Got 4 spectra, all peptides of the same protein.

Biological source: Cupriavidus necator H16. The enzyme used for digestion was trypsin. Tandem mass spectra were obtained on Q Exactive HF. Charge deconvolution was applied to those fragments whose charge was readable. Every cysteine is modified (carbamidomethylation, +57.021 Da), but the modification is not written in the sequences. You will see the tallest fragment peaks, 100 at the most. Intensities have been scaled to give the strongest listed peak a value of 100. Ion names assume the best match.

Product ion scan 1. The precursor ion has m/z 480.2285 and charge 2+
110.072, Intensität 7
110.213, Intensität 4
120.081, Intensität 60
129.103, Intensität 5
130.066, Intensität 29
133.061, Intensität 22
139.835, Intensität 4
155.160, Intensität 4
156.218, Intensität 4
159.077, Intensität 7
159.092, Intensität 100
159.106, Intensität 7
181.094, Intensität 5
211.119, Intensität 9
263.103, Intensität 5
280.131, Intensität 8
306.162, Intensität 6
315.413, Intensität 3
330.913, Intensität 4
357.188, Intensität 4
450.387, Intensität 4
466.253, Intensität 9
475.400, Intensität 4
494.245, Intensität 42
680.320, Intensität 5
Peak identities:
  110.072 immonium H
  120.081 immonium F
  133.061 y(1)
  159.092 immonium W
  211.119 b(2)-17
  263.103 y(2)-17
  280.131 y(2)
  357.188 b(3)
  466.253 a(4)
  494.245 b(4)
  680.320 b(5)
Hits: {"AREHWFN": "probable, 95%"}

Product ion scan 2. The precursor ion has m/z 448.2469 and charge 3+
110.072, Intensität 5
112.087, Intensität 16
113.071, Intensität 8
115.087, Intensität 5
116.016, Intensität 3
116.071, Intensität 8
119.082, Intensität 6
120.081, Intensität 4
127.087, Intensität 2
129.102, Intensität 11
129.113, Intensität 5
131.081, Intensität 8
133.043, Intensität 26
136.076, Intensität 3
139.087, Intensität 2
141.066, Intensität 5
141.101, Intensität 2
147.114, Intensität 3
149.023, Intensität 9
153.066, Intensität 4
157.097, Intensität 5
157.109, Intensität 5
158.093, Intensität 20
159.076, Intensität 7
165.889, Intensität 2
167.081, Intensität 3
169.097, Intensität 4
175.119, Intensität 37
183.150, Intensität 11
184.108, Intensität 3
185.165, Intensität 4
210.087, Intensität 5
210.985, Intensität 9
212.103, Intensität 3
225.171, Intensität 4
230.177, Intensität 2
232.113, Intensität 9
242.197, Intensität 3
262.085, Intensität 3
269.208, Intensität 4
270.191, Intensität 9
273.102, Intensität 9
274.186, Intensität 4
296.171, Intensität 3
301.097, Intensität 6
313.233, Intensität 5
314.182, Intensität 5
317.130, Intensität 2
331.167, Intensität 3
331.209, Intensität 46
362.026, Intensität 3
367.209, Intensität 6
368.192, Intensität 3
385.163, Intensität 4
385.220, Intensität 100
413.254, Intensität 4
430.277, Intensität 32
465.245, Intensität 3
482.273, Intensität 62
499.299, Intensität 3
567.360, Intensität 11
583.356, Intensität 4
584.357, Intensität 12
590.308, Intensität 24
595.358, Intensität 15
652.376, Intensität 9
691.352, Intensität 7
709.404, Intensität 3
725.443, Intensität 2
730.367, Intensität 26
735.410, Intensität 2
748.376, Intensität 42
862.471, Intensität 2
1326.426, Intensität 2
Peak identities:
  112.087 immonium R-17
  127.087 b(2)-17^2
  129.102 VG-28 internal
  129.113 a(1)
  131.081 GT-28 internal
  133.043 immonium C(cam)
  141.066 GT-18 internal
  157.097 VG internal
  157.109 y(1)-18
  158.093 y(1)-17
  159.076 GT internal
  175.119 y(1)
  184.108 b(3)-18^2
  242.197 a(2)
  262.085 TC internal
  270.191 b(2)
  274.186 y(2)
  314.182 y(3)-17
  317.130 CVG internal
  331.209 y(3)
  367.209 b(3)-18
  368.192 b(3)-17
  385.220 b(3)
  413.254 y(4)-17
  430.277 y(4)
  465.245 b(4)-17
  482.273 b(4)
  567.360 a(5)
  590.308 y(5)
  595.358 b(5)
  652.376 b(6)
  691.352 y(6)
  730.367 y(7)-18
  735.410 b(7)-18
  748.376 y(7)
Hits: {"RIDPIGTCVGVR": "secure, 99%"}

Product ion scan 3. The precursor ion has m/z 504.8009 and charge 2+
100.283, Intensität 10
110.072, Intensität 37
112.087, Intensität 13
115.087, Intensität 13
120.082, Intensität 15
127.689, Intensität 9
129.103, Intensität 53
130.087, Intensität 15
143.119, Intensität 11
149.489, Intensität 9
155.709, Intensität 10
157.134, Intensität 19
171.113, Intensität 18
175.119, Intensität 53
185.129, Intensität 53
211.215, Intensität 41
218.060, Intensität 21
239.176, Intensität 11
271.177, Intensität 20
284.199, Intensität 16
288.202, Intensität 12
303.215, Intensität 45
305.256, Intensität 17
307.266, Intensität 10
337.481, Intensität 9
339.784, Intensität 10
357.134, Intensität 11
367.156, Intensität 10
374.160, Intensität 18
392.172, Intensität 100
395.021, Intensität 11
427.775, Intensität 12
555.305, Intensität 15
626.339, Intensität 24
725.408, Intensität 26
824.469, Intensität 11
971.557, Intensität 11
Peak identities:
  110.072 immonium H
  112.087 immonium R-17
  157.134 a(2)
  175.119 y(1)
  185.129 b(2)
  284.199 b(3)
  303.215 y(2)
  555.305 y(4)
  626.339 y(5)
  725.408 y(6)
  824.469 y(7)
Hits: {"IAVVAHDKR": "secure, 99%"}

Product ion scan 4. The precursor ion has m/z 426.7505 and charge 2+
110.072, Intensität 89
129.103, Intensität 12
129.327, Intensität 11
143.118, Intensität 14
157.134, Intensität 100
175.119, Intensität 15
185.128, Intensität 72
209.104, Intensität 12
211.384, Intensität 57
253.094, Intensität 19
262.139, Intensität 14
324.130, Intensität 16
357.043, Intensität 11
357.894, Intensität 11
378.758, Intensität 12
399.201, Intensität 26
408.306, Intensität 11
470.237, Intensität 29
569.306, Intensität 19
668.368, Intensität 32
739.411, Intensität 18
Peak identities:
  110.072 immonium H
  129.103 y(1)-18
  157.134 a(2)
  185.128 b(2)
  209.104 AH internal
  253.094 HD internal
  262.139 y(2)
  324.130 AHD internal
  399.201 y(3)
  470.237 y(4)
  569.306 y(5)
  668.368 y(6)
  739.411 y(7)
Hits: {"IAVVAHDK": "secure, 99%"}

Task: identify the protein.
Transcription termination/antitermination protein NusA (nusA, Q0K9B8).

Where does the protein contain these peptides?
IAVVAHDK (238-245), IAVVAHDKR (238-246), RIDPIGTCVGVR (246-257), AREHWFN (485-491).

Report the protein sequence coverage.
27 of 491 amino acid residues (5%).